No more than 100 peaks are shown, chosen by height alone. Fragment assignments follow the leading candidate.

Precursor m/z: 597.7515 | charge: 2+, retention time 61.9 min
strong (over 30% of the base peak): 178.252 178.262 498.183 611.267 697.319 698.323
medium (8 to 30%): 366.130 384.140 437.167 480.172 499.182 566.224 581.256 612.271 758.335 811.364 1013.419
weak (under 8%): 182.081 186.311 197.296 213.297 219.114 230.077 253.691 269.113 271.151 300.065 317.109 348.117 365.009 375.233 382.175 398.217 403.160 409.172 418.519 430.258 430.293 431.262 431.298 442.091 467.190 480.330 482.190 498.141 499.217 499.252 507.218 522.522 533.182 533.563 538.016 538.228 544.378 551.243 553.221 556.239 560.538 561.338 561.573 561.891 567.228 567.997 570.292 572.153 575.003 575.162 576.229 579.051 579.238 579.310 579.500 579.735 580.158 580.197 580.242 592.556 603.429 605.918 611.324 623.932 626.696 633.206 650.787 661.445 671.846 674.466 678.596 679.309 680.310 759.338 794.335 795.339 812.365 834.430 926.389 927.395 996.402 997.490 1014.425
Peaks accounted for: y1 (182.08); y2 (269.11); y3 (384.14); y4 (498.18); y5 (611.27); y6 (758.34); b3 (366.13); b4 (437.17); b6 (697.32); b7 (811.36); b8 (926.39); b9 (1013.42); y4-H2O (480.17); b3-H2O (348.12); b5-H2O (566.22); b6-H2O (679.31); b7-NH3 (794.34); b9-NH3 (996.40); a4 (409.17); internal AF (219.11); internal ND (230.08); internal NDS (317.11); y4 M+1 (499.18); b5-H2O M+1 (567.23); y5 M+1 (612.27); b6-H2O M+1 (680.31); b6 M+1 (698.32); y6 M+1 (759.34); b7-NH3 M+1 (795.34); b7 M+1 (812.37); b8 M+1 (927.40); b9 M+1 (1014.43)
Candidates, best first: {"YSDAFLNDSY": "99%"}
Monoisotopic mass: 1193.4877 Da

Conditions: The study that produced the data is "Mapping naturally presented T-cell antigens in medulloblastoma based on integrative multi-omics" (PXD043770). The biological material was derived from Homo sapiens. Conditions of this sample: material: brain tumor tissue; clinical group: medulloblastoma; extract: HLA class I immunoprecipitation (W6/32). The peptides under study were measured in the absence of a protease digestion step. How were the spectra acquired? On Orbitrap Fusion Lumos, using CID.